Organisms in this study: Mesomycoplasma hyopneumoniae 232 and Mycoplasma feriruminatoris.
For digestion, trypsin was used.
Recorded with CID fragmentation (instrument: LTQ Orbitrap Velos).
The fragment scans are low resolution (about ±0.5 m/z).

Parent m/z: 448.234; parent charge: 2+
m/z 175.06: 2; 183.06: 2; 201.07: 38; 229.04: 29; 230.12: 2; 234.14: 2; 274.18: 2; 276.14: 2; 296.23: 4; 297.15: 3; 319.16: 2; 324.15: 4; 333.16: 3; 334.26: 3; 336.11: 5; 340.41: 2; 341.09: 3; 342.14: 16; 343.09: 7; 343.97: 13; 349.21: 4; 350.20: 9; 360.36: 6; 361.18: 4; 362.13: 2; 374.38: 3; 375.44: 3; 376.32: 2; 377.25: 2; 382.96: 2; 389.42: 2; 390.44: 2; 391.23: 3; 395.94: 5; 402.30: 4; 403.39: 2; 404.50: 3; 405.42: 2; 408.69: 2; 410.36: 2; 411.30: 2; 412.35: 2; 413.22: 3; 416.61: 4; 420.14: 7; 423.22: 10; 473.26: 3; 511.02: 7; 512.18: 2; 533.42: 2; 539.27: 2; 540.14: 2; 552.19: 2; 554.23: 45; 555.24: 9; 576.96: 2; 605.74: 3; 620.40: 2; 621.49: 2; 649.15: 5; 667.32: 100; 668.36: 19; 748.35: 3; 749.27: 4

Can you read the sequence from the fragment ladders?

Converting the precursor at m/z 448.234 (2+) to neutral mass gives 894.453 Da.

y series, C-terminal residue first, counted from water plus a proton (19.018):
y2 276.14: +257.12 = perhaps A + W, or C(+57.02) + P, or E + K/Q, or R + T (order unknown)
y3 423.22: +147.08 = F
y4 554.23: +131.01 = M
y5 667.32: +113.09 = L/I
Mass difference, last y ion to MH+: 228.14 = perhaps D + L/I, or E + V, or M + P, or N + N (order unknown)

Starting from a proton (1.007), the b series reads from the N-terminus:
b2 229.04: +228.03 = perhaps D + L/I, or E + V, or M + P, or N + N (order unknown)
b3 342.14: +113.10 = L/I
b4 473.26: +131.12 = M
b6 749.27: +276.01 = perhaps E + F, or E + M(+15.99), or L/I + Y (order unknown)
(MH+ - H2O) less the final b ion: 128.18 = K/Q

The complement of y 276.14 lies 128.94 from b 749.27: E

Together the steps give {228.03}LMFE(K/Q), with each open stretch written as its mass. Read L as L or I.

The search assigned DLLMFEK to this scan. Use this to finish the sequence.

228.03 = DL (calculated 228.111)
The peptide's calculated mass is 894.452 Da.

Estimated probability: 99%
Peak identities: a2 (201.07); b2 (229.04); y2 (276.14); b3-H2O (324.15); b3 (342.14); y3 (423.22); b4 (473.26); y4 (554.23); y4 isotope (555.24); y5 (667.32); y5 isotope (668.36); b6 (749.27)